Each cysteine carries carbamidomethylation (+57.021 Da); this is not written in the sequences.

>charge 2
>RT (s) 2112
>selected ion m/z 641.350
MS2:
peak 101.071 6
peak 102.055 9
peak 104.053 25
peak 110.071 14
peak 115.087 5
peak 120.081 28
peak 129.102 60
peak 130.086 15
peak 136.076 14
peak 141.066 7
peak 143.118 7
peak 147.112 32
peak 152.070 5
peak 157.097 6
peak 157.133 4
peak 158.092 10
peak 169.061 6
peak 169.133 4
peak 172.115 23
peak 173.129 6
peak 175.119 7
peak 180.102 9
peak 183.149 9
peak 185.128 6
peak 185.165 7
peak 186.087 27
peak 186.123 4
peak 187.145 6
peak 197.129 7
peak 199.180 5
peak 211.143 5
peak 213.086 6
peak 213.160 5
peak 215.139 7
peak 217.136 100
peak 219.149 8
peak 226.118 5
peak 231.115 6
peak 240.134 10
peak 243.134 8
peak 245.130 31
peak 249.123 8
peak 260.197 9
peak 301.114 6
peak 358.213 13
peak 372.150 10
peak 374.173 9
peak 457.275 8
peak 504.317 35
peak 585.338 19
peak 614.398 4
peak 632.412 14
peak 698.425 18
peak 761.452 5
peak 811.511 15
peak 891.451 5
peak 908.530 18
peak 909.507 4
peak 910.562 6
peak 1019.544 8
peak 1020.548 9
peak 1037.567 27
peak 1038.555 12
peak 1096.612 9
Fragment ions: y1 (147.11), y2 (260.20), y4 (504.32), y5 (632.41), y6 (761.45), y7 (908.53), y8 (1037.57), b2 (245.13), b3 (374.17), y1-H2O (129.10), y1-NH3 (130.09), y8-H2O (1019.54), y8-NH3 (1020.55), a2 (217.14), int(IE-CO) (215.14), int(IE) (243.13), int(PFI) (358.21), Imm-E (102.06), Imm-M (104.05), Imm-F (120.08)
First choice: MIEFEKPFIK, very strong
Molecular formula: C62H96N12O15S | Monoisotopic mass: 1280.6839 Da | Intensity explained: 55% | Bonds covered: 7 of 9 | Source protein: DNA-directed RNA polymerase subunit alpha (rpoA, E6MHJ7) | Taxon: Pseudoramibacter alactolyticus | Residues the ladder does not order: M1-I2, P7-F8

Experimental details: Species listed for the study: Anaerostipes caccae and Pseudoramibacter alactolyticus. Sample details: material: cells; time: mid-exponential phase. Digested with trypsin. MS/MS on Q Exactive, fragmentation by HCD.